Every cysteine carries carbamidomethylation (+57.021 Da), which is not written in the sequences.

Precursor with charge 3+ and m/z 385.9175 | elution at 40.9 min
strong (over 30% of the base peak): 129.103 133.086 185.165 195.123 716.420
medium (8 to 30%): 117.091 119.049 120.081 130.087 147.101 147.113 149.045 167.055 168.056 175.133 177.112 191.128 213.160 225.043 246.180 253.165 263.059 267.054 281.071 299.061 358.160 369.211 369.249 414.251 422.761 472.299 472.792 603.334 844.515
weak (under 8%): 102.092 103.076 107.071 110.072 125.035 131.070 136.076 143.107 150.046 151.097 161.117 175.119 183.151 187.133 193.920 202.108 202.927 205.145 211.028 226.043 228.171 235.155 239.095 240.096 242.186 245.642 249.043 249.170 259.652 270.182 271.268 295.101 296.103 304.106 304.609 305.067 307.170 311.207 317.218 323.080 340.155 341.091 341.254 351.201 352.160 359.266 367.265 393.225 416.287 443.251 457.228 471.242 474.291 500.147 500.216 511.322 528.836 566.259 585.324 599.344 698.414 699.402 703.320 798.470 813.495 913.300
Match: VIVKLEDLVK
Match confidence: very strong
Lower-ranked matches: none close
PTMs: none | From protein: AT-rich interactive domain-containing protein 5B (ARID5B, Q14865) | Location: 102-111 | Species: Homo sapiens | Measured neutral mass: 1154.731 Da | Order taken from the database: none
Fragment annotation: 129.103 -> y1-18 | 130.087 -> y1-17 | 147.113 -> y1 | 185.165 -> a2 | 213.160 -> b2 | 228.171 -> y2-18 | 246.180 -> y2 | 341.254 -> y3-18 | 358.160 -> internal-LED | 359.266 -> y3 | 414.251 -> y7-17^2+ | 422.761 -> y7^2+ | 457.228 -> internal-EDLV | 471.242 -> internal-LEDL | 472.299 -> y8^2+ | 474.291 -> y4 | 528.836 -> y9^2+ | 585.324 -> y5-18 | 603.334 -> y5 | 698.414 -> y6-18 | 699.402 -> y6-17 | 716.420 -> y6 | 844.515 -> y7

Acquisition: Taxon: Homo sapiens. Recorded for this sample: strain: HEK293T; medium: DMEM with 10% fetal calf serum and 2 mM glutamine; method: Q Exactive, HCD, label-free. enzyme=trypsin. The experiment used HCD for fragmentation.